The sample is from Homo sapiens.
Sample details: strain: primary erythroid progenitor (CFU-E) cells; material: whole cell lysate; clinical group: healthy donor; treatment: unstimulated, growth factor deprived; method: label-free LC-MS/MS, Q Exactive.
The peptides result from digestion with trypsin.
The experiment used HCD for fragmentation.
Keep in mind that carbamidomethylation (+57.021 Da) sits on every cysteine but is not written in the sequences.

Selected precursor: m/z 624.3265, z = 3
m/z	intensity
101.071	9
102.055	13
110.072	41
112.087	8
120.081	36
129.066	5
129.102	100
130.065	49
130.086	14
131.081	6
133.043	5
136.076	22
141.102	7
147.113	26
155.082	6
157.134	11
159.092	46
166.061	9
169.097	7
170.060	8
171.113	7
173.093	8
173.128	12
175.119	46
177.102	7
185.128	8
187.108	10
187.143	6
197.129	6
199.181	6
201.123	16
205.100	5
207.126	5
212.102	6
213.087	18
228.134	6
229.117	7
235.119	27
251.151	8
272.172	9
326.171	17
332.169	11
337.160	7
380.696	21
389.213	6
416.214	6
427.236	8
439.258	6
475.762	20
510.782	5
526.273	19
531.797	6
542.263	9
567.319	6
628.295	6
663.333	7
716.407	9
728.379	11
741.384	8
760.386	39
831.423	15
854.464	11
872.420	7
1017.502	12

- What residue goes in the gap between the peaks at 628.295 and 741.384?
  The gap amounts to 113.089; the matching residue is leucine or isoleucine (L/I) at residue mass 113.084.

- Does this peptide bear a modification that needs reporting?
  Yes (acetylation on the N-terminus).

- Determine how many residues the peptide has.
  The peptide has 16 residues.

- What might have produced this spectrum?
  [Acetyl]-SGTKPDILWAPHHVDR (very high)

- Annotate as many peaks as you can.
  m/z 159.092: W immonium
m/z 175.119: y1
m/z 110.072: H immonium
m/z 760.386: y6
m/z 380.696: y6^2
m/z 526.273: y4
m/z 326.171: internal PDI
m/z 831.423: y7
m/z 102.055: a1
m/z 1017.502: y8
m/z 332.169: y5^2
m/z 728.379: y12^2
m/z 854.464: b8
m/z 741.384: b7
m/z 112.087: R-NH3 immonium
m/z 663.333: y5
m/z 628.295: b6
m/z 416.214: b4
m/z 389.213: y3
m/z 439.258: internal PDIL

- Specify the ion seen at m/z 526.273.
  m/z 526.273 is assigned as y4, that is, the last 4 residues (HVDR), charge 1+.

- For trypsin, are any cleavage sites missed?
  No.

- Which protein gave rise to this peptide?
  GATOR2 complex protein MIOS (MIOS, Q9NXC5), residues 2 to 17.